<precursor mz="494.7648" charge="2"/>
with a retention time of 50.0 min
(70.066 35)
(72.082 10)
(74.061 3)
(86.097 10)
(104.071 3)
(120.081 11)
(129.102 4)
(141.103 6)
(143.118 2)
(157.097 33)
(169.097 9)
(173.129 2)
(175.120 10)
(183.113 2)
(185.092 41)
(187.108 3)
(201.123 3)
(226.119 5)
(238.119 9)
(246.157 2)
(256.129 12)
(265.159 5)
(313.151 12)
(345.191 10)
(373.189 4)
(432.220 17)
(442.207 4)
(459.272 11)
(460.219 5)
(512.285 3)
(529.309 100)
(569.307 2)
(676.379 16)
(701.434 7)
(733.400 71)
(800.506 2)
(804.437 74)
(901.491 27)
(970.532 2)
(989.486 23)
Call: SPAGFPSVAR
Posterior probability: 99%
Lower-ranked matches: none in contention
Formula: C44H69N13O13
Calculated monoisotopic mass: 987.5138 Da
Explained intensity: 83%
Taxon: Homo sapiens
Residues whose order the peaks leave open: P6-V8
Ions assigned: [(529.309, "y5"), (804.437, "y8"), (733.400, "y7"), (185.092, "b2"), (70.066, "imm. P"), (157.097, "a2"), (901.491, "y9"), (676.379, "y6"), (313.151, "b4"), (256.129, "b3"), (120.081, "imm. F"), (72.082, "imm. V"), (175.120, "y1"), (169.097, "internal PA"), (238.119, "b3-H2O"), (141.103, "internal PA-CO"), (226.119, "internal PAG"), (265.159, "y5^2"), (460.219, "b5"), (373.189, "internal PAGF"), (442.207, "b5-H2O"), (512.285, "y5-NH3"), (187.108, "internal SV"), (246.157, "y2")]

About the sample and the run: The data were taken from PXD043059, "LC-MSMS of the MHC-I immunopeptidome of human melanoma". The sample comes from Homo sapiens. Sample conditions: extract: MHC class I immunoprecipitated peptides. Digestion protocol: none (no protease). Instrument = orbitrap.